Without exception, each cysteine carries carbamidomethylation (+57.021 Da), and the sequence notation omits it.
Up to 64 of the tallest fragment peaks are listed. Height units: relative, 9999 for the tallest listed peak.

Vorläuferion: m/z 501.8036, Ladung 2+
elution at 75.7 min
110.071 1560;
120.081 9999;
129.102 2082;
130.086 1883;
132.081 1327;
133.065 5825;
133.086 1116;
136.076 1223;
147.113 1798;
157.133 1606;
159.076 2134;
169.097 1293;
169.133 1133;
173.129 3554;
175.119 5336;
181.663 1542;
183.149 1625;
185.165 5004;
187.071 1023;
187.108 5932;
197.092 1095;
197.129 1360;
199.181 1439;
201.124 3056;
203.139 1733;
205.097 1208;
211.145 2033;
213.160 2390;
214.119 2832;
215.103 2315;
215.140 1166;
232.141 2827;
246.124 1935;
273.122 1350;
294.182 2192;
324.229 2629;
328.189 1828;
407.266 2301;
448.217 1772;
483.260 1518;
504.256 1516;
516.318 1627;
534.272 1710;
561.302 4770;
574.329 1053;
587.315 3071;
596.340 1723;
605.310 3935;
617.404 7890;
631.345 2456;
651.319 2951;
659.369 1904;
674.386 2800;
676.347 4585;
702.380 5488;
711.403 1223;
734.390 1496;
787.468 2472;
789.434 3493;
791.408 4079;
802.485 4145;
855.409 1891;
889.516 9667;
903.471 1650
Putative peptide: ISGQPLLFK
Probability: 99%
Theoretical neutral mass: 1001.5910 Da
Intensity explained: 32%
Backbone bonds with an ion: 7 of 8
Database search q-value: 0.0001
Taxon: Mycobacterium tuberculosis
Measured neutral mass: 1001.593 Da
Fragment matches:
110.071 1560 "unassigned";
120.081 9999 "imm(F)";
129.102 2082 "y1-18";
130.086 1883 "y1-17";
132.081 1327 "unassigned";
133.065 5825 "unassigned";
133.086 1116 "unassigned";
136.076 1223 "unassigned";
147.113 1798 "y1";
157.133 1606 "unassigned";
159.076 2134 "unassigned";
169.097 1293 "unassigned";
169.133 1133 "unassigned";
173.129 3554 "a2";
175.119 5336 "unassigned";
181.663 1542 "unassigned";
183.149 1625 "unassigned";
185.165 5004 "unassigned";
187.071 1023 "unassigned";
187.108 5932 "unassigned";
197.092 1095 "unassigned";
197.129 1360 "unassigned";
199.181 1439 "unassigned";
201.124 3056 "b2";
203.139 1733 "unassigned";
205.097 1208 "unassigned";
211.145 2033 "unassigned";
213.160 2390 "unassigned";
214.119 2832 "unassigned";
215.103 2315 "unassigned";
215.140 1166 "unassigned";
232.141 2827 "unassigned";
246.124 1935 "unassigned";
273.122 1350 "internal SGQ";
294.182 2192 "y2";
324.229 2629 "internal PLL";
328.189 1828 "unassigned";
407.266 2301 "y3";
448.217 1772 "unassigned";
483.260 1518 "b5";
504.256 1516 "unassigned";
516.318 1627 "unassigned";
534.272 1710 "unassigned";
561.302 4770 "unassigned";
574.329 1053 "unassigned";
587.315 3071 "unassigned";
596.340 1723 "b6";
605.310 3935 "unassigned";
617.404 7890 "y5";
631.345 2456 "unassigned";
651.319 2951 "unassigned";
659.369 1904 "unassigned";
674.386 2800 "unassigned";
676.347 4585 "unassigned";
702.380 5488 "unassigned";
711.403 1223 "unassigned";
734.390 1496 "unassigned";
787.468 2472 "unassigned";
789.434 3493 "unassigned";
791.408 4079 "unassigned";
802.485 4145 "y7";
855.409 1891 "unassigned";
889.516 9667 "y8";
903.471 1650 "unassigned"

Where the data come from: Sample species: Mycobacterium tuberculosis H37Rv. Protease for the digest: trypsin. The mass spectrometer used for acquisition was Orbitrap Eclipse.